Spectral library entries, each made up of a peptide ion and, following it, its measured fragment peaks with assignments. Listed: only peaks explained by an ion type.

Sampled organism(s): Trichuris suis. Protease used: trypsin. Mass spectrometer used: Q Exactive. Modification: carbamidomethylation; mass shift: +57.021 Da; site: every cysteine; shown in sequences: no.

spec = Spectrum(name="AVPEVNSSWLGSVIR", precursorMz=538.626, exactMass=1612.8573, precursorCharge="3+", mz_array=[143.118, 158.093, 159.092, 169.135, 171.113, 175.119, 197.129, 199.109, 226.119, 227.103, 244.131, 271.176, 274.118, 288.203, 326.171, 387.272, 440.215, 474.306, 513.318, 514.303, 527.247, 531.325, 614.275, 644.409, 722.390, 830.490, 917.519, 1004.549, 1118.588, 1217.659], intensity_array=[31, 2, 39, 3, 13, 15, 3, 10, 4, 24, 4, 5, 2, 5, 13, 3, 9, 9, 6, 4, 5, 100, 6, 31, 2, 13, 4, 4, 7, 6], assignment=["a2", "y1-NH3", "imm. W", "internal VP-CO", "b2", "y1", "internal VP", "internal PE-CO", "internal GSV-H2O", "internal PE", "internal GSV", "y2-NH3", "internal SW", "y2", "internal VPE", "y3", "internal PEVN", "y4", "y5-H2O", "y5-NH3", "internal PEVNS", "y5", "internal PEVNSS", "y6", "y13²⁺", "y7", "y8", "y9", "y10", "y11"])
Posterior probability: 99%

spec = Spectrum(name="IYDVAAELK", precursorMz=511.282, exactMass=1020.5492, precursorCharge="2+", mz_array=[72.081, 84.045, 84.081, 86.097, 88.040, 102.056, 129.102, 130.087, 136.076, 143.082, 147.113, 171.113, 187.108, 201.087, 215.103, 242.152, 242.188, 249.160, 251.103, 260.197, 272.125, 277.154, 279.099, 286.140, 357.175, 371.233, 378.167, 385.209, 389.239, 392.182, 449.206, 460.276, 531.314, 630.382, 745.409, 908.474], intensity_array=[11, 2, 7, 100, 2, 2, 10, 4, 48, 3, 8, 1, 2, 2, 3, 1, 2, 29, 1, 10, 6, 4, 3, 7, 6, 4, 1, 3, 4, 4, 1, 6, 9, 7, 19, 7], assignment=["imm. V", "imm. E-H2O", "imm. K-NH3", "imm. L/I", "imm. D", "imm. E", "y1-H2O", "y1-NH3", "imm. Y", "internal AA", "y1", "internal VA", "internal DV-CO", "internal AE", "internal DV", "internal VAA", "y2-H2O", "a2", "internal YD-CO", "y2", "internal AAE", "b2", "internal YD", "internal DVA", "internal DVAA", "y3-H2O", "internal YDV", "internal AAEL", "y3", "b3", "internal YDVA", "y4", "y5", "y6", "y7", "y8"])
Posterior probability: 99%

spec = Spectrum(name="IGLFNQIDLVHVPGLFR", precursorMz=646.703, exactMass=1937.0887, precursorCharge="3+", mz_array=[143.118, 155.082, 171.113, 175.119, 209.140, 229.118, 233.165, 237.135, 243.109, 261.159, 262.118, 268.166, 284.197, 305.161, 318.181, 322.186, 342.202, 350.218, 356.191, 390.176, 413.241, 465.246, 471.218, 492.291, 519.323, 572.323, 576.828, 577.332, 589.346, 633.369, 633.871, 656.341, 688.413, 688.891, 754.426, 825.473, 827.954, 924.543, 1037.626, 1152.654, 1265.733], intensity_array=[8, 3, 15, 11, 6, 5, 10, 9, 12, 4, 9, 4, 10, 2, 4, 3, 3, 3, 3, 6, 3, 5, 5, 4, 3, 8, 3, 3, 100, 3, 4, 3, 25, 4, 6, 54, 5, 18, 12, 24, 11], assignment=["a2", "internal PG", "b2", "y1", "internal VH-CO", "internal ID", "internal LF-CO", "internal VH", "internal NQ", "internal LF", "internal FN", "internal PGL", "b3", "y2-NH3", "internal GLF", "y2", "internal IDL", "internal LVH", "internal NQI", "internal FNQ", "y7²⁺", "internal DLVH", "internal NQID", "y4", "y9²⁺", "y5-NH3", "y10²⁺", "y10²⁺ iso1", "y5", "y11²⁺", "y11²⁺ iso1", "b6-NH3", "y6", "y12-NH3²⁺", "y13²⁺", "y7", "y14²⁺", "y8", "y9", "y10", "y11"])
Posterior probability: 99%

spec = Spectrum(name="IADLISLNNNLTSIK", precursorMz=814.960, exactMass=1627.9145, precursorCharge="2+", mz_array=[129.102, 130.087, 147.113, 157.134, 185.129, 300.156, 347.229, 385.244, 413.239, 448.277, 903.489, 1016.578, 1086.582, 1103.607, 1216.698], intensity_array=[56, 15, 27, 12, 17, 100, 9, 27, 29, 15, 19, 13, 7, 53, 15], assignment=["y1-H2O", "y1-NH3", "y1", "a2", "b2", "b3", "y3", "a4", "b4", "y4", "y8", "y9", "y10-NH3", "y10", "y11"])
Posterior probability: 90%